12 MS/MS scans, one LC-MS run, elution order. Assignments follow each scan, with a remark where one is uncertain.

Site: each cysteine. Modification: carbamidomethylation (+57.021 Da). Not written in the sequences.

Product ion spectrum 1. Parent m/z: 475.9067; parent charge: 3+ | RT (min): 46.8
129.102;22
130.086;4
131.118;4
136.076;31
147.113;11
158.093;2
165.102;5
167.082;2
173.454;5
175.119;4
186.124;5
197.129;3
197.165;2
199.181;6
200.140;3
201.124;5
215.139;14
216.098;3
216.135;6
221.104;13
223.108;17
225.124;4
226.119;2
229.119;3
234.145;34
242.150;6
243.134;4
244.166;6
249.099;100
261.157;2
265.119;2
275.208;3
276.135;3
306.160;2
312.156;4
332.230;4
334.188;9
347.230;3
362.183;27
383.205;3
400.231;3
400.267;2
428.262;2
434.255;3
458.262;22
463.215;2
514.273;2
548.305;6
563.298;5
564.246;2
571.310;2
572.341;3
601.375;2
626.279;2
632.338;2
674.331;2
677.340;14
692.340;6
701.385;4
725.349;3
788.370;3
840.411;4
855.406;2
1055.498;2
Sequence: KIEEAYEEMRK (0.90)
Error: +0.9 ppm; Observed mass: 1424.698 Da
Ion assignments:
129.102;22 y1-H2O+
130.086;4 y1-NH3+
131.118;4 ?
136.076;31 imm Y
147.113;11 y1+
158.093;2 ?
165.102;5 ?
167.082;2 ?
173.454;5 ?
175.119;4 ?
186.124;5 ?
197.129;3 ?
197.165;2 ?
199.181;6 ?
200.140;3 ?
201.124;5 ?
215.139;14 ?
216.098;3 ?
216.135;6 ?
221.104;13 ?
223.108;17 ?
225.124;4 ?
226.119;2 ?
229.119;3 ?
234.145;34 ?
242.150;6 ?
243.134;4 ?
244.166;6 ?
249.099;100 ?
261.157;2 ?
265.119;2 ?
275.208;3 ?
276.135;3 ?
306.160;2 ?
312.156;4 ?
332.230;4 ?
334.188;9 ?
347.230;3 ?
362.183;27 ?
383.205;3 ?
400.231;3 ?
400.267;2 ?
428.262;2 ?
434.255;3 y3+
458.262;22 ?
463.215;2 ?
514.273;2 ?
548.305;6 ?
563.298;5 y4+
564.246;2 ?
571.310;2 b5+
572.341;3 ?
601.375;2 ?
626.279;2 ?
632.338;2 ?
674.331;2 y5-H2O+
677.340;14 ?
692.340;6 y5+
701.385;4 ?
725.349;3 ?
788.370;3 ?
840.411;4 ?
855.406;2 y6+
1055.498;2 ?
Looks chimeric with: LQMSQYESEGKK, 3+, precursor 476.57. Ions: 242.150 -> b2+; 275.208 -> y2+; 332.230 -> y3+; 548.305 -> y5+; 840.411 -> y7+; 1055.498 -> y9+

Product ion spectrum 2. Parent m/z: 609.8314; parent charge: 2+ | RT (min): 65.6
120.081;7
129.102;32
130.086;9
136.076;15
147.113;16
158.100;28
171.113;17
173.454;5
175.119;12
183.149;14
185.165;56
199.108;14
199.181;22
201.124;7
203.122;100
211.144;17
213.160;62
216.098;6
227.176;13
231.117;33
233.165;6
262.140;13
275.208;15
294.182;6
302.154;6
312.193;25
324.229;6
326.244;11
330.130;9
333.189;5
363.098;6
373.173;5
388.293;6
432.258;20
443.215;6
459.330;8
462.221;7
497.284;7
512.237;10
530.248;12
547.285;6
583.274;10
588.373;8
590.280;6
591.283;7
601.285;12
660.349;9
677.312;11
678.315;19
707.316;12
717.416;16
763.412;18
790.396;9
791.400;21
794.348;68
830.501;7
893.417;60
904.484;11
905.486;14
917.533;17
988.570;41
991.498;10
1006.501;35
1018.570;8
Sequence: VLIVSCDVASR (0.99)
Error: +3.6 ppm; Observed mass: 1217.648 Da
Ion assignments:
120.081;7 ?
129.102;32 ?
130.086;9 ?
136.076;15 ?
147.113;16 ?
158.100;28 ?
171.113;17 ?
173.454;5 ?
175.119;12 y1+
183.149;14 ?
185.165;56 a2+
199.108;14 ?
199.181;22 ?
201.124;7 ?
203.122;100 ?
211.144;17 ?
213.160;62 b2+
216.098;6 ?
227.176;13 ?
231.117;33 ?
233.165;6 ?
262.140;13 ?
275.208;15 ?
294.182;6 ?
302.154;6 ?
312.193;25 ?
324.229;6 ?
326.244;11 b3+
330.130;9 ?
333.189;5 y3+
363.098;6 internal SCD
373.173;5 internal DVAS
388.293;6 ?
432.258;20 y4+
443.215;6 ?
459.330;8 ?
462.221;7 ?
497.284;7 ?
512.237;10 ?
530.248;12 ?
547.285;6 y5+
583.274;10 ?
588.373;8 ?
590.280;6 ?
591.283;7 ?
601.285;12 ?
660.349;9 ?
677.312;11 ?
678.315;19 ?
707.316;12 y6+
717.416;16 ?
763.412;18 ?
790.396;9 ?
791.400;21 ?
794.348;68 y7+
830.501;7 ?
893.417;60 y8+
904.484;11 ?
905.486;14 ?
917.533;17 ?
988.570;41 ?
991.498;10 ?
1006.501;35 y9+
1018.570;8 ?
Looks chimeric with: MVASIEEAIKK, 2+, precursor 609.84. Ions: 147.113 -> y1+; 231.117 -> b2+; 275.208 -> y2+; 302.154 -> b3+; 388.293 -> y3+; 459.330 -> y4+; 588.373 -> y5+; 717.416 -> y6+; 830.501 -> y7+; 917.533 -> y8+; 988.570 -> y9+

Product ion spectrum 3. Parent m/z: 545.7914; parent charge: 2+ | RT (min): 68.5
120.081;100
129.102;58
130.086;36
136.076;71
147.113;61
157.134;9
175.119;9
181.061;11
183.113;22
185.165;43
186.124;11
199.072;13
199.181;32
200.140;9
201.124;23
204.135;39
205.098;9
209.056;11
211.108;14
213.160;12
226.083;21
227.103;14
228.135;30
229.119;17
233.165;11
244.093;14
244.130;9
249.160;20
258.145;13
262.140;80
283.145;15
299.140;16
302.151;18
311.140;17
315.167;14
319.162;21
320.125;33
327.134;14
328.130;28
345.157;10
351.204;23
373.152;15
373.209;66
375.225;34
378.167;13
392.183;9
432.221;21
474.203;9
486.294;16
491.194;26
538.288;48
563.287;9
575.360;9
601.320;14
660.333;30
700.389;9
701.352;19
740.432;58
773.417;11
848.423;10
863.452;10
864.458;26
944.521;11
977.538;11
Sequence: LNYVDLPEK (0.99)
Error: -2.2 ppm; Observed mass: 1089.568 Da
Ion assignments:
120.081;100 ?
129.102;58 y1-H2O+
130.086;36 y1-NH3+
136.076;71 imm Y
147.113;61 y1+
157.134;9 ?
175.119;9 ?
181.061;11 ?
183.113;22 ?
185.165;43 ?
186.124;11 ?
199.072;13 ?
199.181;32 ?
200.140;9 a2+
201.124;23 ?
204.135;39 ?
205.098;9 ?
209.056;11 ?
211.108;14 b2-NH3+
213.160;12 ?
226.083;21 ?
227.103;14 ?
228.135;30 b2+
229.119;17 ?
233.165;11 ?
244.093;14 ?
244.130;9 ?
249.160;20 ?
258.145;13 y2-H2O+
262.140;80 ?
283.145;15 ?
299.140;16 ?
302.151;18 ?
311.140;17 ?
315.167;14 ?
319.162;21 ?
320.125;33 ?
327.134;14 ?
328.130;28 ?
345.157;10 ?
351.204;23 ?
373.152;15 ?
373.209;66 y3+
375.225;34 ?
378.167;13 internal YVD
392.183;9 ?
432.221;21 ?
474.203;9 ?
486.294;16 y4+
491.194;26 ?
538.288;48 ?
563.287;9 ?
575.360;9 ?
601.320;14 y5+
660.333;30 ?
700.389;9 y6+
701.352;19 b6-NH3+
740.432;58 ?
773.417;11 ?
848.423;10 ?
863.452;10 y7+
864.458;26 ?
944.521;11 ?
977.538;11 ?

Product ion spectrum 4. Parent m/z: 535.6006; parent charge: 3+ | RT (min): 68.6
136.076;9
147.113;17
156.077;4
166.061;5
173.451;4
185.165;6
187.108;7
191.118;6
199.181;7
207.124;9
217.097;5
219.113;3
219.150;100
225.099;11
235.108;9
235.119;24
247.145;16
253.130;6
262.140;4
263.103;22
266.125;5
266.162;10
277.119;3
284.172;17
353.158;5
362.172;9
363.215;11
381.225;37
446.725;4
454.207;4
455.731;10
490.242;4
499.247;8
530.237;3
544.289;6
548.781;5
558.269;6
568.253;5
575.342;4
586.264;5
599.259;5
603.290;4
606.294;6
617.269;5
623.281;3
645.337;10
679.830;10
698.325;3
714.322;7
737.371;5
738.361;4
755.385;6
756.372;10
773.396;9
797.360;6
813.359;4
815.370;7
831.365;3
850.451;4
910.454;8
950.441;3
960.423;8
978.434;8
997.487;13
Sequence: FVFDVSHQTYPHK (0.99)
Error: +1.0 ppm; Observed mass: 1603.780 Da
Ion assignments:
136.076;9 imm Y
147.113;17 y1+
156.077;4 ?
166.061;5 ?
173.451;4 ?
185.165;6 ?
187.108;7 internal VS
191.118;6 y3++
199.181;7 ?
207.124;9 internal PH-CO
217.097;5 ?
219.113;3 ?
219.150;100 a2+
225.099;11 internal SH
235.108;9 internal FD-CO
235.119;24 internal PH
247.145;16 b2+
253.130;6 ?
262.140;4 ?
263.103;22 internal FD
266.125;5 internal HQ
266.162;10 y2-H2O+
277.119;3 ?
284.172;17 y2+
353.158;5 internal SHQ
362.172;9 internal VFD
363.215;11 y3-H2O+
381.225;37 y3+
446.725;4 y7-H2O++
454.207;4 internal SHQT
455.731;10 y7++
490.242;4 y8-H2O++
499.247;8 y8++
530.237;3 internal HQTY
544.289;6 y4+
548.781;5 y9++
558.269;6 ?
568.253;5 ?
575.342;4 ?
586.264;5 ?
599.259;5 ?
603.290;4 ?
606.294;6 y10++
617.269;5 ?
623.281;3 ?
645.337;10 y5+
679.830;10 y11++
698.325;3 ?
714.322;7 ?
737.371;5 ?
738.361;4 ?
755.385;6 y6-H2O+
756.372;10 y6-NH3+
773.396;9 y6+
797.360;6 ?
813.359;4 ?
815.370;7 ?
831.365;3 ?
850.451;4 ?
910.454;8 y7+
950.441;3 ?
960.423;8 ?
978.434;8 ?
997.487;13 y8+

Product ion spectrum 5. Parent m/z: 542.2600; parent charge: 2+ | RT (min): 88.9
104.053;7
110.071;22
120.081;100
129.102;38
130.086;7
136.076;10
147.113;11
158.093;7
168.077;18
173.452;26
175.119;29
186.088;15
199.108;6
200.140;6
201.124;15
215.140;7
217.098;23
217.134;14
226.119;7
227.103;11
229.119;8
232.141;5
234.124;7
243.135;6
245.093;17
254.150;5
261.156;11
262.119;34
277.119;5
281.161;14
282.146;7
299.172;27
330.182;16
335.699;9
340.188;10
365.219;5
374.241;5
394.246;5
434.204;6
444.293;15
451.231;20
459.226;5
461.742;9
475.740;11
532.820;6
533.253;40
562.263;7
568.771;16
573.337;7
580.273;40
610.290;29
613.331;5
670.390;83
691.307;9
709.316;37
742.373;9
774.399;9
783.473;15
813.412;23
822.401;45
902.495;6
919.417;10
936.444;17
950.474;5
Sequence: FNLEEFER (0.99)
Error: +2.0 ppm; Observed mass: 1082.505 Da
Ion assignments:
104.053;7 ?
110.071;22 ?
120.081;100 imm F
129.102;38 ?
130.086;7 ?
136.076;10 ?
147.113;11 ?
158.093;7 y1-NH3+
168.077;18 ?
173.452;26 ?
175.119;29 y1+
186.088;15 ?
199.108;6 ?
200.140;6 ?
201.124;15 ?
215.140;7 internal LE-CO
217.098;23 ?
217.134;14 ?
226.119;7 ?
227.103;11 ?
229.119;8 ?
232.141;5 ?
234.124;7 a2+
243.135;6 internal LE
245.093;17 b2-NH3+
254.150;5 ?
261.156;11 ?
262.119;34 b2+
277.119;5 internal EF
281.161;14 ?
282.146;7 ?
299.172;27 ?
330.182;16 ?
335.699;9 ?
340.188;10 ?
365.219;5 ?
374.241;5 ?
394.246;5 ?
434.204;6 y3-NH3+
444.293;15 ?
451.231;20 y3+
459.226;5 ?
461.742;9 ?
475.740;11 ?
532.820;6 ?
533.253;40 prec-H2O++
562.263;7 y4-H2O+
568.771;16 ?
573.337;7 ?
580.273;40 y4+
610.290;29 ?
613.331;5 ?
670.390;83 ?
691.307;9 y5-H2O+
709.316;37 y5+
742.373;9 ?
774.399;9 ?
783.473;15 ?
813.412;23 ?
822.401;45 y6+
902.495;6 ?
919.417;10 y7-NH3+
936.444;17 y7+
950.474;5 ?
Looks chimeric with: DIIRDEAHDATLNVPFKGDIDLNK, 5+, precursor 542.68. Ions: 147.113 -> y1+; 229.119 -> b2+; 261.156 -> y2+; 374.241 -> y3+; 613.331 -> b5+; 742.373 -> b6+; 774.399 -> y7+; 813.412 -> b7+; 902.495 -> y8+; 950.474 -> b8+

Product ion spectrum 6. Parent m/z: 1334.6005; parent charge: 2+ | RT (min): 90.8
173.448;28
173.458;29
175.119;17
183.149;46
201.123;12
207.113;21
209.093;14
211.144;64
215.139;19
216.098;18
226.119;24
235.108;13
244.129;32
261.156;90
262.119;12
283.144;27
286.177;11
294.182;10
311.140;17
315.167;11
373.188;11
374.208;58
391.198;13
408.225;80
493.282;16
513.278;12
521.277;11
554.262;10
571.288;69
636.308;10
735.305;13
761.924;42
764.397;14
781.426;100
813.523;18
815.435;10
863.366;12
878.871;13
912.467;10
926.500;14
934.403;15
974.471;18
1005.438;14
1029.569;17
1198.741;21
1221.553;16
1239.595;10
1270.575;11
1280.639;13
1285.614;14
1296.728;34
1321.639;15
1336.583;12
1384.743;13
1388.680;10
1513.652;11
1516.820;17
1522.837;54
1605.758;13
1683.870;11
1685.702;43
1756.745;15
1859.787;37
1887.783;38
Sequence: AYDDSSLAQYRNEGDAMPLYFNK (0.90)
Error: -1.8 ppm; Observed mass: 2667.186 Da
Ion assignments:
173.448;28 ?
173.458;29 ?
175.119;17 ?
183.149;46 ?
201.123;12 ?
207.113;21 a2+
209.093;14 ?
211.144;64 ?
215.139;19 ?
216.098;18 ?
226.119;24 ?
235.108;13 b2+
244.129;32 y2-NH3+
261.156;90 y2+
262.119;12 ?
283.144;27 ?
286.177;11 ?
294.182;10 ?
311.140;17 ?
315.167;11 ?
373.188;11 ?
374.208;58 internal PLY
391.198;13 y3-NH3+
408.225;80 y3+
493.282;16 ?
513.278;12 ?
521.277;11 internal PLYF
554.262;10 y4-NH3+
571.288;69 y4+
636.308;10 ?
735.305;13 ?
761.924;42 ?
764.397;14 y6-NH3+
781.426;100 y6+
813.523;18 ?
815.435;10 ?
863.366;12 ?
878.871;13 b16++
912.467;10 y7+
926.500;14 ?
934.403;15 ?
974.471;18 ?
1005.438;14 ?
1029.569;17 ?
1198.741;21 ?
1221.553;16 ?
1239.595;10 ?
1270.575;11 b11+
1280.639;13 ?
1285.614;14 ?
1296.728;34 ?
1321.639;15 ?
1336.583;12 ?
1384.743;13 ?
1388.680;10 ?
1513.652;11 b13+
1516.820;17 ?
1522.837;54 ?
1605.758;13 ?
1683.870;11 ?
1685.702;43 b15+
1756.745;15 b16+
1859.787;37 a17+
1887.783;38 b17+

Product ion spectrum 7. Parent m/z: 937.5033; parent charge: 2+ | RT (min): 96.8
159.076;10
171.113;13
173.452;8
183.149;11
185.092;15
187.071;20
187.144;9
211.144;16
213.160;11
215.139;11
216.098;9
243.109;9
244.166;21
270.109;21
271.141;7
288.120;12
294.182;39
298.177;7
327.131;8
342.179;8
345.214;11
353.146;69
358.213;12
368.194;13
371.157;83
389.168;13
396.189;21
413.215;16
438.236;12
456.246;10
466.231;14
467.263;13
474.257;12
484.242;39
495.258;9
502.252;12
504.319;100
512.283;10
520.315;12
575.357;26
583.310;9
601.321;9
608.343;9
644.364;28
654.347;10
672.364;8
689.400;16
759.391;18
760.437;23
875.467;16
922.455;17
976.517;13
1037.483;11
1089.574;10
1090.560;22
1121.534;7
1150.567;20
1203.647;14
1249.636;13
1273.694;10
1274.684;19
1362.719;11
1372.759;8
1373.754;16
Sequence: DATTIVAINTNANAPIFK (0.99)
Error: -1.3 ppm; Observed mass: 1872.992 Da
Ion assignments:
159.076;10 a2+
171.113;13 internal VA
173.452;8 ?
183.149;11 internal PI-CO
185.092;15 ?
187.071;20 b2+
187.144;9 internal TI-CO
211.144;16 internal PI
213.160;11 internal IV
215.139;11 internal TI
216.098;9 internal NT
243.109;9 ?
244.166;21 ?
270.109;21 b3-H2O+
271.141;7 ?
288.120;12 b3+
294.182;39 y2+
298.177;7 ?
327.131;8 ?
342.179;8 ?
345.214;11 ?
353.146;69 ?
358.213;12 internal PIF
368.194;13 ?
371.157;83 b4-H2O+
389.168;13 b4+
396.189;21 ?
413.215;16 ?
438.236;12 ?
456.246;10 ?
466.231;14 ?
467.263;13 ?
474.257;12 a5+
484.242;39 b5-H2O+
495.258;9 ?
502.252;12 b5+
504.319;100 y4+
512.283;10 ?
520.315;12 ?
575.357;26 y5+
583.310;9 b6-H2O+
601.321;9 b6+
608.343;9 ?
644.364;28 a7+
654.347;10 b7-H2O+
672.364;8 b7+
689.400;16 y6+
759.391;18 ?
760.437;23 y7+
875.467;16 ?
922.455;17 ?
976.517;13 ?
1037.483;11 ?
1089.574;10 y10+
1090.560;22 ?
1121.534;7 ?
1150.567;20 ?
1203.647;14 ?
1249.636;13 ?
1273.694;10 y12+
1274.684;19 ?
1362.719;11 ?
1372.759;8 y13+
1373.754;16 ?

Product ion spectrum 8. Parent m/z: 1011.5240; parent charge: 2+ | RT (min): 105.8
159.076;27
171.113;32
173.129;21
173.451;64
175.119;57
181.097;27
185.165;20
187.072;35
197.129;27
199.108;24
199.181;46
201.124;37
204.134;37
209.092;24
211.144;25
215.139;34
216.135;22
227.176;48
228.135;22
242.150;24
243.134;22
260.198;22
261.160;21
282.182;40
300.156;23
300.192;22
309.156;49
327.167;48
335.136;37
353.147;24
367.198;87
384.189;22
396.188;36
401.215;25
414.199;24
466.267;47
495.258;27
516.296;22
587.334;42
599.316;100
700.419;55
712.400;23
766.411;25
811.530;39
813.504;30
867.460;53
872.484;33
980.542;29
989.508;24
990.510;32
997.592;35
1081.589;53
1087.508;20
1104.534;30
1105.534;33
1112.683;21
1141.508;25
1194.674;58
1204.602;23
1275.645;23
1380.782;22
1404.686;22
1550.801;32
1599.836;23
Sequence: DAEPTQSVLTITSNVVYGK (0.99)
Error: +0.9 ppm; Observed mass: 2021.033 Da
Ion assignments:
159.076;27 a2+
171.113;32 ?
173.129;21 ?
173.451;64 ?
175.119;57 ?
181.097;27 ?
185.165;20 ?
187.072;35 b2+
197.129;27 ?
199.108;24 ?
199.181;46 ?
201.124;37 ?
204.134;37 y2+
209.092;24 ?
211.144;25 ?
215.139;34 ?
216.135;22 ?
227.176;48 ?
228.135;22 ?
242.150;24 ?
243.134;22 ?
260.198;22 ?
261.160;21 ?
282.182;40 internal SVL-H2O
300.156;23 ?
300.192;22 internal SVL
309.156;49 internal PTQ-H2O
327.167;48 internal PTQ
335.136;37 ?
353.147;24 ?
367.198;87 y3+
384.189;22 ?
396.188;36 ?
401.215;25 ?
414.199;24 internal PTQS
466.267;47 y4+
495.258;27 ?
516.296;22 ?
587.334;42 ?
599.316;100 ?
700.419;55 ?
712.400;23 ?
766.411;25 y7+
811.530;39 ?
813.504;30 ?
867.460;53 y8+
872.484;33 ?
980.542;29 y9+
989.508;24 ?
990.510;32 ?
997.592;35 ?
1081.589;53 y10+
1087.508;20 ?
1104.534;30 ?
1105.534;33 ?
1112.683;21 ?
1141.508;25 ?
1194.674;58 y11+
1204.602;23 ?
1275.645;23 ?
1380.782;22 y13+
1404.686;22 ?
1550.801;32 ?
1599.836;23 ?

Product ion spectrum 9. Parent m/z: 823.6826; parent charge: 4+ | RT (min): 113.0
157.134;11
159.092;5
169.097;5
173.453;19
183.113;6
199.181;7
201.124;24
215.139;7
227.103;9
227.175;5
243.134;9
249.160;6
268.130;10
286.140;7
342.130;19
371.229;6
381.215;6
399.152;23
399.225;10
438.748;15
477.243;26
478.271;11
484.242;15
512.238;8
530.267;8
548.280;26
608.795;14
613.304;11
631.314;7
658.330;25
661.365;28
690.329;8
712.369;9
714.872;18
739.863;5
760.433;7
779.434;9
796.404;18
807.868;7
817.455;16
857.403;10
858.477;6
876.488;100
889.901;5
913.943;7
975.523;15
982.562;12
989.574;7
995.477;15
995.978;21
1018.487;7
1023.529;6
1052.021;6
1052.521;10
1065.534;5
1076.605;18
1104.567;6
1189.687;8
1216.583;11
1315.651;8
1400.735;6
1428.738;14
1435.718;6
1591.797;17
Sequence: KREEENSTLEVIYPEDGIISIPSTIMTVK (0.90)
Error: +1.7 ppm; Observed mass: 3290.701 Da
Ion assignments:
157.134;11 ?
159.092;5 ?
169.097;5 ?
173.453;19 ?
183.113;6 internal IS-H2O
199.181;7 internal II-CO
201.124;24 internal IS
215.139;7 internal TL
227.103;9 internal PE
227.175;5 internal II
243.134;9 internal LE
249.160;6 ?
268.130;10 ?
286.140;7 internal DGI
342.130;19 internal PED
371.229;6 internal GIIS
381.215;6 y7-H2O++
399.152;23 internal PEDG
399.225;10 internal DGII
438.748;15 y8++
477.243;26 ?
478.271;11 y4+
484.242;15 ?
512.238;8 internal PEDGI
530.267;8 internal PSTIM
548.280;26 ?
608.795;14 b10++
613.304;11 ?
631.314;7 internal PSTIMT
658.330;25 b11++
661.365;28 ?
690.329;8 ?
712.369;9 ?
714.872;18 b12++
739.863;5 ?
760.433;7 ?
779.434;9 y7+
796.404;18 b13++
807.868;7 ?
817.455;16 ?
857.403;10 ?
858.477;6 y8-H2O+
876.488;100 y8+
889.901;5 ?
913.943;7 ?
975.523;15 ?
982.562;12 ?
989.574;7 y9+
995.477;15 b17++
995.978;21 b17++ M+1
1018.487;7 ?
1023.529;6 ?
1052.021;6 b18++
1052.521;10 b18++ M+1
1065.534;5 ?
1076.605;18 y10+
1104.567;6 ?
1189.687;8 y11+
1216.583;11 b10+
1315.651;8 b11+
1400.735;6 a12+
1428.738;14 b12+
1435.718;6 ?
1591.797;17 b13+

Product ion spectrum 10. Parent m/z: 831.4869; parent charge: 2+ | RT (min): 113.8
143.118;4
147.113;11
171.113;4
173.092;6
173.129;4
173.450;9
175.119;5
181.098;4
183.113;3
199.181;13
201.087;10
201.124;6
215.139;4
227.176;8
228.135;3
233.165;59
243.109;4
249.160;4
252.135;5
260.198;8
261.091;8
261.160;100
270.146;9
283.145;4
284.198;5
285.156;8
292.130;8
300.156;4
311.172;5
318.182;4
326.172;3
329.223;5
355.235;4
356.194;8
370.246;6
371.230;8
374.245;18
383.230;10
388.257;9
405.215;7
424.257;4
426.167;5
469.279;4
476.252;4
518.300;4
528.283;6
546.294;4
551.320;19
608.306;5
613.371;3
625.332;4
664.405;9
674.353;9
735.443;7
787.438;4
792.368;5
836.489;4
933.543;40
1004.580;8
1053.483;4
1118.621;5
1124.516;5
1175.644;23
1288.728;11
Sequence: IFILGNAPTALYQLK (0.70) / IFIIGNAPTALYQLK (0.25)
I/L variants: identical fragment masses.
Observed mass: 1660.959 Da
Ion assignments (best match):
143.118;4 internal LG-CO
147.113;11 y1+
171.113;4 internal LG
173.092;6 internal TA
173.129;4 ?
173.450;9 ?
175.119;5 ?
181.098;4 ?
183.113;3 ?
199.181;13 internal IL-CO
201.087;10 ?
201.124;6 ?
215.139;4 ?
227.176;8 internal IL
228.135;3 ?
233.165;59 a2+
243.109;4 internal GNA
249.160;4 ?
252.135;5 internal APT-H2O
260.198;8 y2+
261.091;8 ?
261.160;100 b2+
270.146;9 internal APT
283.145;4 ?
284.198;5 internal ILG
285.156;8 internal LGN
292.130;8 internal YQ
300.156;4 ?
311.172;5 ?
318.182;4 ?
326.172;3 ?
329.223;5 ?
355.235;4 ?
356.194;8 internal LGNA
370.246;6 y3-H2O+
371.230;8 y3-NH3+
374.245;18 b3+
383.230;10 internal PTAL
388.257;9 y3+
405.215;7 internal LYQ
424.257;4 ?
426.167;5 ?
469.279;4 ?
476.252;4 internal ALYQ
518.300;4 internal LYQL
528.283;6 ?
546.294;4 internal PTALY
551.320;19 y4+
608.306;5 ?
613.371;3 ?
625.332;4 ?
664.405;9 y5+
674.353;9 internal PTALYQ
735.443;7 y6+
787.438;4 ?
792.368;5 ?
836.489;4 y7+
933.543;40 y8+
1004.580;8 y9+
1053.483;4 ?
1118.621;5 y10+
1124.516;5 ?
1175.644;23 y11+
1288.728;11 y12+

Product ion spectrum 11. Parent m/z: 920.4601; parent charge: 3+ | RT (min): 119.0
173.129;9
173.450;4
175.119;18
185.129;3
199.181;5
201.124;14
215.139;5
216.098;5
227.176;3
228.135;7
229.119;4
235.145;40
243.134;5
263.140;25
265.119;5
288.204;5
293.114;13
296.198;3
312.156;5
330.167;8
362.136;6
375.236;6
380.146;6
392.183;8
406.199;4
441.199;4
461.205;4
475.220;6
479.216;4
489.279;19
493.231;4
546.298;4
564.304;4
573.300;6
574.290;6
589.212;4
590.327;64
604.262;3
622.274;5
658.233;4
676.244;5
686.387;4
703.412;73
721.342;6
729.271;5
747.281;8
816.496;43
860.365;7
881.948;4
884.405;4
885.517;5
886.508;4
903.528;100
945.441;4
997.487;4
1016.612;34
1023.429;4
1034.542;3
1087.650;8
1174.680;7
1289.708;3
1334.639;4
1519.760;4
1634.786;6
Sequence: VYESLEYLKDDDDSALSLITNSIR (0.99)
Error: +1.3 ppm; Observed mass: 2758.358 Da
Ion assignments:
173.129;9 internal SL-CO
173.450;4 ?
175.119;18 y1+
185.129;3 internal AL
199.181;5 internal LI-CO
201.124;14 internal SL
215.139;5 internal IT
216.098;5 internal TN
227.176;3 internal LI
228.135;7 ?
229.119;4 ?
235.145;40 a2+
243.134;5 internal LE
263.140;25 b2+
265.119;5 internal YE-CO
288.204;5 y2+
293.114;13 internal YE
296.198;3 ?
312.156;5 internal ESL-H2O
330.167;8 internal ESL
362.136;6 internal YES-H2O
375.236;6 y3+
380.146;6 internal YES
392.183;8 b3+
406.199;4 internal LEY
441.199;4 ?
461.205;4 b4-H2O+
475.220;6 ?
479.216;4 b4+
489.279;19 y4+
493.231;4 internal YESL
546.298;4 ?
564.304;4 ?
573.300;6 y5-NH3+
574.290;6 b5-H2O+
589.212;4 ?
590.327;64 y5+
604.262;3 ?
622.274;5 ?
658.233;4 ?
676.244;5 ?
686.387;4 y6-NH3+
703.412;73 y6+
721.342;6 b6+
729.271;5 ?
747.281;8 ?
816.496;43 y7+
860.365;7 ?
881.948;4 y16++
884.405;4 b7+
885.517;5 y8-H2O+
886.508;4 y8-NH3+
903.528;100 y8+
945.441;4 ?
997.487;4 b8+
1016.612;34 y9+
1023.429;4 ?
1034.542;3 ?
1087.650;8 y10+
1174.680;7 y11+
1289.708;3 y12+
1334.639;4 ?
1519.760;4 y14+
1634.786;6 y15+

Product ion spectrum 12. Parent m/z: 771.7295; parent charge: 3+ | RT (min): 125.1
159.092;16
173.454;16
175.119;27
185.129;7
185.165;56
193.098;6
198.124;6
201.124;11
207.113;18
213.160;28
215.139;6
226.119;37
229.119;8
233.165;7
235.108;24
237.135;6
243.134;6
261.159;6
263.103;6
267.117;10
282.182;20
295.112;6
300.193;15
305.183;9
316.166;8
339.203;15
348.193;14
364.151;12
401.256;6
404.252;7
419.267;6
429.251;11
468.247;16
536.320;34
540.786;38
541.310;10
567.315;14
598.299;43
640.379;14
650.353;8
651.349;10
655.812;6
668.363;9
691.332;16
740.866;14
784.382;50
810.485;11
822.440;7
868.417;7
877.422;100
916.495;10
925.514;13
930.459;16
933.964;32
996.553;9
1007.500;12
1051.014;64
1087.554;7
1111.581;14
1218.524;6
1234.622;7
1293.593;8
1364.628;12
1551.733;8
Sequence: LVSFIWSVADDCLRDVYVR (0.99)
Error: +1.9 ppm; Observed mass: 2312.167 Da
Ion assignments:
159.092;16 imm W
173.454;16 ?
175.119;27 y1+
185.129;7 ?
185.165;56 a2+
193.098;6 ?
198.124;6 ?
201.124;11 ?
207.113;18 internal SF-CO
213.160;28 b2+
215.139;6 ?
226.119;37 ?
229.119;8 ?
233.165;7 internal FI-CO
235.108;24 internal SF
237.135;6 ?
243.134;6 ?
261.159;6 internal FI
263.103;6 ?
267.117;10 ?
282.182;20 b3-H2O+
295.112;6 ?
300.193;15 b3+
305.183;9 ?
316.166;8 ?
339.203;15 ?
348.193;14 internal SFI
364.151;12 ?
401.256;6 ?
404.252;7 ?
419.267;6 ?
429.251;11 b4-H2O+
468.247;16 ?
536.320;34 y4+
540.786;38 y8++
541.310;10 ?
567.315;14 ?
598.299;43 y9++
640.379;14 ?
650.353;8 ?
651.349;10 y5+
655.812;6 y10++
668.363;9 ?
691.332;16 y11++
740.866;14 y12++
784.382;50 y13++
810.485;11 ?
822.440;7 ?
868.417;7 y14-H2O++
877.422;100 y14++
916.495;10 ?
925.514;13 ?
930.459;16 b16-NH3++
933.964;32 y15++
996.553;9 ?
1007.500;12 y16++
1051.014;64 y17++
1087.554;7 ?
1111.581;14 ?
1218.524;6 ?
1234.622;7 ?
1293.593;8 y10-NH3+
1364.628;12 y11-NH3+
1551.733;8 ?

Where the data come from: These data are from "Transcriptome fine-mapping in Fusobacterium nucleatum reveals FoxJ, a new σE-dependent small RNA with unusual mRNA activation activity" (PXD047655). The origin of the sample is Fusobacterium nucleatum subsp. nucleatum ATCC 23726. Recorded for this sample: strain: ATCC 23726; material: cells; genome: NZ_CP028109.1. Peptides were generated by digestion with trypsin. Acquired on Orbitrap Fusion with HCD.